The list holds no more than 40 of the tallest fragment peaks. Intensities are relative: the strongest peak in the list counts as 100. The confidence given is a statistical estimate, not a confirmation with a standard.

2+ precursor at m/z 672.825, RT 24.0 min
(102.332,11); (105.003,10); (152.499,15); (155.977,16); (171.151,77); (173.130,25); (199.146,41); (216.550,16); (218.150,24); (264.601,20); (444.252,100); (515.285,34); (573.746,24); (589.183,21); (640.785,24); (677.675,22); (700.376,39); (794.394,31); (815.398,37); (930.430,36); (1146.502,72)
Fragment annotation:
218.150,y2 +AK
444.252,y4 +PE
515.285,y5 +A
700.376,y7 +GQ
815.398,y8 +D
930.430,y9 +D
1146.502,y11 +TD
573.746,y11++
199.146,b2 +VV
171.151,a2
Best candidate: VVTDDDGQAPEAK
Confidence in the match: 99%
Chemical formula: C55H89N15O24 | Monoisotopic mass: 1343.6205 Da | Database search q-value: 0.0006 | From protein: Adipocyte plasma membrane-associated protein (APMAP, Q9HDC9) | Location: 17-29 | Taxon: Homo sapiens | Specificity: one end was not made by the enzyme

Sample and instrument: Sample organism: Homo sapiens. RKO lysates incubated with GAP or DMSO (DARTS), SDS-PAGE, in-gel reduction, alkylation and trypsin digestion; nanoLC C18 30-min gradient, data-dependent MS/MS on Orbitrap, label-free. Conditions of this sample: strain: RKO; material: cell lysate; health: colorectal cancer; treatment: vehicle (DMSO). Peptides were generated by digestion with trypsin. Mass spectrometer Orbitrap Fusion Lumos, fragmentation HCD.